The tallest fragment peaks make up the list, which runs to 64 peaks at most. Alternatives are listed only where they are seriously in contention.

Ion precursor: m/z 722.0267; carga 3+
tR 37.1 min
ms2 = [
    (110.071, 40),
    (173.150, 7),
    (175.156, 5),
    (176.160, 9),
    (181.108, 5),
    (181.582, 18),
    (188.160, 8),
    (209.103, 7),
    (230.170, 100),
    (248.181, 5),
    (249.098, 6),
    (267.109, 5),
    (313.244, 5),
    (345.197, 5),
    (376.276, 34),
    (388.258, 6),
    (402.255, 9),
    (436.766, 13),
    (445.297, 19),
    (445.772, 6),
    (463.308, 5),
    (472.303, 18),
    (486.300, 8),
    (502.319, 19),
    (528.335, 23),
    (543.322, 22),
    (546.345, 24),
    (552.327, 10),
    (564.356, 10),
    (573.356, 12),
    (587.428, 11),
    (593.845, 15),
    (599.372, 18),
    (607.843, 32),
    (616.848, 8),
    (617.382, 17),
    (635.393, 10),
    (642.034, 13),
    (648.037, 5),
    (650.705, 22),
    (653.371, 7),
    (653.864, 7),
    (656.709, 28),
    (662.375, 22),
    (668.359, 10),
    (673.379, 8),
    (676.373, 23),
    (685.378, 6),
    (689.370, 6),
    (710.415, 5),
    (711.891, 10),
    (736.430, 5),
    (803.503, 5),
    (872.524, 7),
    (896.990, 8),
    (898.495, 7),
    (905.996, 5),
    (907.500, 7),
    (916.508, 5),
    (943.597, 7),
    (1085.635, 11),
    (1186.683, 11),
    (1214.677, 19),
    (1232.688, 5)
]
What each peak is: 376.276: y1 | 463.308: y2 | 587.428: b1 | 803.503: b3 | 402.255: b3++ | 445.297: y2-H2O | 546.345: y3-H3PO4 | 617.382: y4-H3PO4 | 872.524: b4-H3PO4 | 436.766: b4-H3PO4++ | 486.300: b5-H3PO4++ | 1085.635: b6-H3PO4 | 543.322: b6-H3PO4++ | 1214.677: b7-H3PO4 | 607.843: b7-H3PO4++ | 676.373: b8-H3PO4++ | 711.891: b9-H3PO4++ | 689.370: prec-H3PO4+++ | 110.071: Imm-H | 230.170: tag ion
Peptide candidates:
  (+229.16)-K(+229.16)SES(+79.97)VNEHAT(+79.97)SK(+229.16): toss-up
  (+229.16)-K(+229.16)SES(+79.97)VNEHATS(+79.97)K(+229.16): toss-up
Too few site-determining ions to place the modification firmly.
Organism: Plasmodium falciparum

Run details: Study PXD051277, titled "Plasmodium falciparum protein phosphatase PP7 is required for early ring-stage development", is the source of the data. Biological source: Plasmodium falciparum 3D7. Sample details: strain: 3D7 DiCre PP7-HA:loxP; material: schizonts (saponin-lysed parasite pellet); medium: RPMI 1640 with Albumax II in human erythrocytes; extract: SMOAC phosphopeptide enrichment, basic reversed-phase fractionation; tmt channels: vehicle (DMSO) vs rapamycin-induced PP7 disruption, 5 each; fraction: fraction 4. Proteolysis was carried out with trypsin. MS instrument: Orbitrap Eclipse | fragmentation: HCD.